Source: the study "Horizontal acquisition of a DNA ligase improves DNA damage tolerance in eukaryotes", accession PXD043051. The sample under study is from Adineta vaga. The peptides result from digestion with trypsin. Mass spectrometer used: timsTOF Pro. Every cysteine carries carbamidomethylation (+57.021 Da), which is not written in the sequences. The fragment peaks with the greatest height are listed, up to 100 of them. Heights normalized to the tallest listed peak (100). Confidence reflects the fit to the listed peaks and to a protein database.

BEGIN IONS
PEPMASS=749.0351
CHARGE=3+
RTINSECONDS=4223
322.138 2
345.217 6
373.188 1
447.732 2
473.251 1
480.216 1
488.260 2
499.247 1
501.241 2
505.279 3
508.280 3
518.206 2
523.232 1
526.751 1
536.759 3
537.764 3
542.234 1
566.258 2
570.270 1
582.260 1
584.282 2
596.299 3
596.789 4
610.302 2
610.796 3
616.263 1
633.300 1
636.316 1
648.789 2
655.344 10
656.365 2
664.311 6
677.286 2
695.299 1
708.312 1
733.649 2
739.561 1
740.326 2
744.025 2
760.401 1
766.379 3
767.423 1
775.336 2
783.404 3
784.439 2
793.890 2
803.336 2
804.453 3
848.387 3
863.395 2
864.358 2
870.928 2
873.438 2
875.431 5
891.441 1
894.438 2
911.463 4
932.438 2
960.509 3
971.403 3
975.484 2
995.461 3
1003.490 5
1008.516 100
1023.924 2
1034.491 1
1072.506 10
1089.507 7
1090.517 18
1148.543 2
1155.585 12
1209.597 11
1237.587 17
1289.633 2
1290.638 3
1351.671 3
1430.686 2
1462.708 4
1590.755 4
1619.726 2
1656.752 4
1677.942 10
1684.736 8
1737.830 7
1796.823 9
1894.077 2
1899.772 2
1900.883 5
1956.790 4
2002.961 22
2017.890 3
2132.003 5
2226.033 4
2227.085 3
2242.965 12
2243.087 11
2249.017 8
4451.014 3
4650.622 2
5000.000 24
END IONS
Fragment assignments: 345.22 [y3], 508.28 [y4], 655.34 [y5], 783.40 [y6], 911.46 [y7], 1008.52 [y8], 1155.59 [y9], 870.93 [y15++], 2002.96 [y17], 2132.00 [y18], 760.40 [b6], 875.43 [b7], 932.44 [b8], 1003.49 [b9], 1090.52 [b10], 1237.59 [b11], 1462.71 [b13], 1590.76 [b14], 1737.83 [b15], 1900.88 [b16], 766.38 [y6-NH3], 894.44 [y7-NH3], 1072.51 [b10-H2O], 536.76 [b10-H2O++], 610.30 [b11-H2O++], 975.48 [a9], 1209.60 [a11], 373.19 [int(FPQ)], 664.31 [int(PQQFY)]
Possible identities: {"LEDFRVDGASFPQQFYPTK": "99%"}
Mods: none
Chemical formula: C104H149N25O31
Neutral mass: 2244.083 Da